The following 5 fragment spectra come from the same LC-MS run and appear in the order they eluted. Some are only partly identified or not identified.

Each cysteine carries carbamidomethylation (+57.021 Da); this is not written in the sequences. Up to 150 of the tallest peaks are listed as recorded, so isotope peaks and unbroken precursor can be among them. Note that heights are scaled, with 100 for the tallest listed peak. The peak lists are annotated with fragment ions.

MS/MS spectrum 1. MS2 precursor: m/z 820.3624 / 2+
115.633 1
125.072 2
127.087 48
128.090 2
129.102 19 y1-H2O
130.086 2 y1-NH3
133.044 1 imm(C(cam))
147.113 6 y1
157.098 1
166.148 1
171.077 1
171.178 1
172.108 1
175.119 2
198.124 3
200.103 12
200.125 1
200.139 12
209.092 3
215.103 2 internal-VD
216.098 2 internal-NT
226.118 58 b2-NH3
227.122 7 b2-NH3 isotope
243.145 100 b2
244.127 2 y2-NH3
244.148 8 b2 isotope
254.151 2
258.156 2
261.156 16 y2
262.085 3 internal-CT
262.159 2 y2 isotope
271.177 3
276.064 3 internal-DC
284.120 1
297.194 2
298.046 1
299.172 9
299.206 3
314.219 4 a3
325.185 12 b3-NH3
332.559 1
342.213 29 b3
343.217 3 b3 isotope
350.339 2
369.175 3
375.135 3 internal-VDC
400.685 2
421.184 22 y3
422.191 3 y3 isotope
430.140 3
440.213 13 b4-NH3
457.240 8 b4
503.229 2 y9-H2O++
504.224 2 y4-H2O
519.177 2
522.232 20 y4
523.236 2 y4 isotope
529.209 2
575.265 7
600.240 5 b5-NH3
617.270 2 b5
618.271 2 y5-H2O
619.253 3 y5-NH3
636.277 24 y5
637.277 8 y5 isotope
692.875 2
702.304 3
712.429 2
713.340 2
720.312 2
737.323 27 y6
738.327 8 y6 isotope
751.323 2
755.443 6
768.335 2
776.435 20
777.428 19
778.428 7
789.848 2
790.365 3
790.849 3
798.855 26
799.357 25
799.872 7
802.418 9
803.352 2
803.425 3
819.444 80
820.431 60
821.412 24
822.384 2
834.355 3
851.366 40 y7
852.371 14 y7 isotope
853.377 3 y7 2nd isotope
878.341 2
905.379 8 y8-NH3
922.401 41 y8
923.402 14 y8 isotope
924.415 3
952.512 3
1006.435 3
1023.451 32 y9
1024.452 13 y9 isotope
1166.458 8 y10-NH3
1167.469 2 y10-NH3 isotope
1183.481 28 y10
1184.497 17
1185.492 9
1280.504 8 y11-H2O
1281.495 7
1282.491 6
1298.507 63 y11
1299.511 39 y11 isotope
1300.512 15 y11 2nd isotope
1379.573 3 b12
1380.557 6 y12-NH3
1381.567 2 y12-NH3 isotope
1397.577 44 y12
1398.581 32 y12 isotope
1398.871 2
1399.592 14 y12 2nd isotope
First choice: (+43.01)-AKVDCTANTNTCNK
Probability: 98%
Calculated mass: 1638.7090 Da; From protein: Protein disulfide-isomerase A3 (PDIA3, P30101)

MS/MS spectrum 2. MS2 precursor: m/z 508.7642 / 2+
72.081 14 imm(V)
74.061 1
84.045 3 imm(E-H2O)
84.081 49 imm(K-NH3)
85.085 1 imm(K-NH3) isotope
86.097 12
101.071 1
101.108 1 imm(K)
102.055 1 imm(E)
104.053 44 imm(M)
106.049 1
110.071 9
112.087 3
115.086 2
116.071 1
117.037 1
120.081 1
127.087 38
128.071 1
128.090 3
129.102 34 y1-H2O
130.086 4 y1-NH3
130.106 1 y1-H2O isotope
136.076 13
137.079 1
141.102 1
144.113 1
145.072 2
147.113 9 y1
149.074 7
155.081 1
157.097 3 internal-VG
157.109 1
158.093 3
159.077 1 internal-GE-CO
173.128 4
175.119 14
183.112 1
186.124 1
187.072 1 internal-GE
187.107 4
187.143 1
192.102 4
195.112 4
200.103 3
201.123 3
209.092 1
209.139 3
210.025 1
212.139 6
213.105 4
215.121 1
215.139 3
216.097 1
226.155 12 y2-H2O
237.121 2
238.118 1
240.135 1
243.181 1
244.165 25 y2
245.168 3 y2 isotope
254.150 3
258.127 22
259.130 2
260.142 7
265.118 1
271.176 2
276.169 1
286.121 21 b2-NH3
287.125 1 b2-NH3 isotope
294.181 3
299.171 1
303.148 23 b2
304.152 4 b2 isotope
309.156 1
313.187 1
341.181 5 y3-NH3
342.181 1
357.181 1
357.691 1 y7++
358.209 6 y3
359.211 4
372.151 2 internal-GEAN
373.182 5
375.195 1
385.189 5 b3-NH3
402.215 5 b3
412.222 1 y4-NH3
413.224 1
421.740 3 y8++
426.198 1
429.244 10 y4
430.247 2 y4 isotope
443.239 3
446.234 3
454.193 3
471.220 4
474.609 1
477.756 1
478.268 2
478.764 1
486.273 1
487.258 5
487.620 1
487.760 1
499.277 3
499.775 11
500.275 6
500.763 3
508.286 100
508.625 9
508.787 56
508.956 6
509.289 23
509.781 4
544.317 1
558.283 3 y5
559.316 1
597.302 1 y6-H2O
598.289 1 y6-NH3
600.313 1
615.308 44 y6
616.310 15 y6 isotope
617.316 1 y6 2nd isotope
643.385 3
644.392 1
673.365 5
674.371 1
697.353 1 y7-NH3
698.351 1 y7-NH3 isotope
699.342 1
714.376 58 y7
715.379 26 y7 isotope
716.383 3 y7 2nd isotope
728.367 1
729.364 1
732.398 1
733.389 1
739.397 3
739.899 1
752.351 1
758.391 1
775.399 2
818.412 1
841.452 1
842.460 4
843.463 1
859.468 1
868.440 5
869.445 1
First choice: (+43.01)-MKVGEANPK
Probability: 99%
Calculated mass: 1015.5121 Da; From protein: Carbonic anhydrase 1 (CA1, P00915)

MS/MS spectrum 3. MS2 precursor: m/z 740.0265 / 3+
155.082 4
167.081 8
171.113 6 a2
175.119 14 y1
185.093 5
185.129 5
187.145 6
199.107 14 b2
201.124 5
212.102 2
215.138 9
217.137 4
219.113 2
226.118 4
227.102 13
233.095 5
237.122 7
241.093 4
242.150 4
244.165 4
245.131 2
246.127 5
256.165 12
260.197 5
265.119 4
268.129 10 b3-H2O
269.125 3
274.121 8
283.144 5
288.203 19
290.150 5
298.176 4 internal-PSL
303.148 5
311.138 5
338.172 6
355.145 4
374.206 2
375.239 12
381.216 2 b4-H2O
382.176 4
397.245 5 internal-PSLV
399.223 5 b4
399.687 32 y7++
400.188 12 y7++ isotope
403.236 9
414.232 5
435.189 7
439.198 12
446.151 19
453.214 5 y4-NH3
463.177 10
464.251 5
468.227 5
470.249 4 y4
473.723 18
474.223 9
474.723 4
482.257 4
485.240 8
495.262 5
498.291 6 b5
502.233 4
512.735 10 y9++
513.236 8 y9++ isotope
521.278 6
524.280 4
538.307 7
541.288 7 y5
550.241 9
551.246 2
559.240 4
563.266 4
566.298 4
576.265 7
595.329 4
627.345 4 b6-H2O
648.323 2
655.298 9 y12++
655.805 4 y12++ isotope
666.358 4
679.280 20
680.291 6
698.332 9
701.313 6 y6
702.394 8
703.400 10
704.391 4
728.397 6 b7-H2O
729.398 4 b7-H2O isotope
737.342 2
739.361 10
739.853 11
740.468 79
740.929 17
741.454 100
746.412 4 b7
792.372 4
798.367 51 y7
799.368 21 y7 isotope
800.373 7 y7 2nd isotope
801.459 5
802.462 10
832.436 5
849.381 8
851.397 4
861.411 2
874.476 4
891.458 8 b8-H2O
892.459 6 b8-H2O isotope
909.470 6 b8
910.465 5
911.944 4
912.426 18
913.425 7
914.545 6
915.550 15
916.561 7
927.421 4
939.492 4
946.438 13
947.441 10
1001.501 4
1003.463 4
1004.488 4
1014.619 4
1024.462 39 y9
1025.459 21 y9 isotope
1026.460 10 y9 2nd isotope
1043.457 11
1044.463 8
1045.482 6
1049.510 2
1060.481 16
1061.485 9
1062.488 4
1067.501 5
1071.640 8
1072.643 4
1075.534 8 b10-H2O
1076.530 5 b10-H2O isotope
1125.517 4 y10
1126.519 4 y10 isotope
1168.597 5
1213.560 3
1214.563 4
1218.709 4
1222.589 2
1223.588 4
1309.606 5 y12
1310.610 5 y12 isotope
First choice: TPSLVFTYPSTPEPCASAHR
Probability: 99%
Calculated mass: 2217.0525 Da; From protein: Fos-related antigen 1 (FOSL1, P15407)

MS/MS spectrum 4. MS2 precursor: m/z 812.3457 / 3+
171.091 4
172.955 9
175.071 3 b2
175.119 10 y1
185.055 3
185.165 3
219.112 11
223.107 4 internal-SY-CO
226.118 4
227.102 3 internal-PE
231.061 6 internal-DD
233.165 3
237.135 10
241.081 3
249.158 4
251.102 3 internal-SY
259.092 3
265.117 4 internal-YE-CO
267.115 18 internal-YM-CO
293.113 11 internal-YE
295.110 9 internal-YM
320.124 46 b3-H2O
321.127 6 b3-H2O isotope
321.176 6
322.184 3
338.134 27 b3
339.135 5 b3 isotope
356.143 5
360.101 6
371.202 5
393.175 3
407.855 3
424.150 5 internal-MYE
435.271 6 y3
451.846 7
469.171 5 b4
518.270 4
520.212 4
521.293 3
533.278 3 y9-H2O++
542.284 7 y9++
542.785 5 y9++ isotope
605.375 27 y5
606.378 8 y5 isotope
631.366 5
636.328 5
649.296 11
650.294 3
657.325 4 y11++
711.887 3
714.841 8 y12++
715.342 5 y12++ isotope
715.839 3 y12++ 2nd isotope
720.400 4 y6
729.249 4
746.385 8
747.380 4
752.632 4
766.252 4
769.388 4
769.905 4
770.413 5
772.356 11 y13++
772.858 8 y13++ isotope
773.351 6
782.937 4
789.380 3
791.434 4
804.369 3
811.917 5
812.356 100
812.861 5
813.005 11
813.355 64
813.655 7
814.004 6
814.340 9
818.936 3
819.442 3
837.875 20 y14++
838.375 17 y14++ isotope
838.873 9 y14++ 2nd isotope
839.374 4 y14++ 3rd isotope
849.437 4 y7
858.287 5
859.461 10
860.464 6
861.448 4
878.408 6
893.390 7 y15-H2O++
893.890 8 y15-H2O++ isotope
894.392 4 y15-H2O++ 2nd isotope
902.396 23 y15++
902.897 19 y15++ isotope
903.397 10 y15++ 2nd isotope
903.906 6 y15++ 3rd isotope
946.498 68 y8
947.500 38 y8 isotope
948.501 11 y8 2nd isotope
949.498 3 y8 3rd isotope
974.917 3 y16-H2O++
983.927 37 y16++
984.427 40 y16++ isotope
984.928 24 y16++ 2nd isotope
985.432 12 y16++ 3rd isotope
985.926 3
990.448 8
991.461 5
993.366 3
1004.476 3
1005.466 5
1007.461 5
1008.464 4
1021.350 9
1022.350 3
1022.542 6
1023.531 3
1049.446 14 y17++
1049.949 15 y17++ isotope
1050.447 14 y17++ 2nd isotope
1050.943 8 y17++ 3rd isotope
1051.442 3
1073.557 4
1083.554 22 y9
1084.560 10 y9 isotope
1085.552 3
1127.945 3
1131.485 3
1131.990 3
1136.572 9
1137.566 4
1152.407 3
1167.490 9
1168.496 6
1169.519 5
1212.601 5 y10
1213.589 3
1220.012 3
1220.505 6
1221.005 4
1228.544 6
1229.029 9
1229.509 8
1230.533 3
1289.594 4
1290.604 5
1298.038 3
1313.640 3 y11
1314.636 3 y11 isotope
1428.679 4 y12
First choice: SSYMYEMDDTEHPEDGIFIR
Probability: 99%
Calculated mass: 2434.0093 Da; From protein: Mitotic checkpoint protein BUB3 (BUB3, O43684)

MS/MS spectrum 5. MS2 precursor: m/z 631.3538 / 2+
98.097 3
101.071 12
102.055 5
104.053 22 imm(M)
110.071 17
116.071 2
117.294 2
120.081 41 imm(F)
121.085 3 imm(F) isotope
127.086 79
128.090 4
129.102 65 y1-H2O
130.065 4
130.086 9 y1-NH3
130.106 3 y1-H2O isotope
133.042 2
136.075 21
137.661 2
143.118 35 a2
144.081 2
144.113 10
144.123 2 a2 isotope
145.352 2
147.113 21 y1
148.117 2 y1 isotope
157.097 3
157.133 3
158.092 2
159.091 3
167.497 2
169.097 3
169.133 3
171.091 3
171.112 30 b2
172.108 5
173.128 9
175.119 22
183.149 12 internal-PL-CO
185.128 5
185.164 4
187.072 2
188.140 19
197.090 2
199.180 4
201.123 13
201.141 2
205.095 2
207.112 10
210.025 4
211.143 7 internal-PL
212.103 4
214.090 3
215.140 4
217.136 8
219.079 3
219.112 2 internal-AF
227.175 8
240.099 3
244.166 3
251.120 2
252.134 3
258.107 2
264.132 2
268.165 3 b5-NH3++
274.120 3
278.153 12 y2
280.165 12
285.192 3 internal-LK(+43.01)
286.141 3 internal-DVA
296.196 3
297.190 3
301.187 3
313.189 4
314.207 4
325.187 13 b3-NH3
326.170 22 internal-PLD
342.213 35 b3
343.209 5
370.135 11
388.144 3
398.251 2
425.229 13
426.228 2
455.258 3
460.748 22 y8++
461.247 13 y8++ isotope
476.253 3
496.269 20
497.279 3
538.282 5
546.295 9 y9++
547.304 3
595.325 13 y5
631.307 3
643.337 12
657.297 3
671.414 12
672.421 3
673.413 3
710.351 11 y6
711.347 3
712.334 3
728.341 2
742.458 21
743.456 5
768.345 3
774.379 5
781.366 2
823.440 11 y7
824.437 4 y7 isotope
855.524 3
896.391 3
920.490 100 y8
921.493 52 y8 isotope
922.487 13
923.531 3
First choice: GLK(+43.01)PLDVAFMK
Probability: 75%
Runners-up: (+43.01)-GLKPLDVAFMK [20%]
Localization is not certain.
From protein: Septin-2 (SEPTIN2, Q15019)

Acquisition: Source organism: Homo sapiens. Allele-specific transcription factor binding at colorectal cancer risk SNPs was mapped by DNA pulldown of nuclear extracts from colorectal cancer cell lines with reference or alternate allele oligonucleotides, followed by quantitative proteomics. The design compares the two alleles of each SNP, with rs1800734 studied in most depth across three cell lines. Fragmentation was carried out by HCD.